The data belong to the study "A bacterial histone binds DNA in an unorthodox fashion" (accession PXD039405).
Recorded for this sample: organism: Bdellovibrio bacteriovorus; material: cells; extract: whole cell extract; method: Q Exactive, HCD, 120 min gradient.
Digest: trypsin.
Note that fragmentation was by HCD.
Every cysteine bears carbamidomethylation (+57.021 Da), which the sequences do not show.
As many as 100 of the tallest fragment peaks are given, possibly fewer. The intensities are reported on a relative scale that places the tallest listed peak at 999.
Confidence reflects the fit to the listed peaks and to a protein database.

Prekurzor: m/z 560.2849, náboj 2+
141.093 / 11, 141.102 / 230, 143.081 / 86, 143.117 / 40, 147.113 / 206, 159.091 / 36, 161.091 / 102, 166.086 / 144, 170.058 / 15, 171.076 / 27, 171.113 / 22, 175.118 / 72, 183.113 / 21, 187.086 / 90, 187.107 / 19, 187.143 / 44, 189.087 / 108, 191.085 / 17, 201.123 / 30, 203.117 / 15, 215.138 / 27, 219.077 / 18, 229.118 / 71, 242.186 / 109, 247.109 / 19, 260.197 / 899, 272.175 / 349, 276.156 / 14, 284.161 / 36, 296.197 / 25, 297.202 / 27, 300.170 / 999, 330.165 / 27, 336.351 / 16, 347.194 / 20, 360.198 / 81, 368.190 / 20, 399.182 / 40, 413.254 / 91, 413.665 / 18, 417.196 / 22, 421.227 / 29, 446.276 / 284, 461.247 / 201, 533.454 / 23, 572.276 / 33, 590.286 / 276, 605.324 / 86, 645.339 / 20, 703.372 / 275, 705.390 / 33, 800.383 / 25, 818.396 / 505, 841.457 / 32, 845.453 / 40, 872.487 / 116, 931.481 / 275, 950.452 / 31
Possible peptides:
1. STLDLETGQR (99%)
Theoretical neutral mass: 1118.5568 Da
Mass error: -1.4 ppm
Source protein: Sensory/regulatory protein RpfC (B9G79_02315, A0A1Z3N4T4)
Position in protein: 58-67
Organism: Bdellovibrio bacteriovorus
Precursor neutral mass: 1118.555 Da
Ion assignments: a2 (161.091), b2-H2O (171.076), y1 (175.118), b2 (189.087), b3-H2O (284.161), internal-TLD (330.165), y3 (360.198), b4-H2O (399.182), b4 (417.196), y4 (461.247), y5-H2O (572.276), y5 (590.286), y6 (703.372), y7-H2O (800.383), y7 (818.396), y8 (931.481)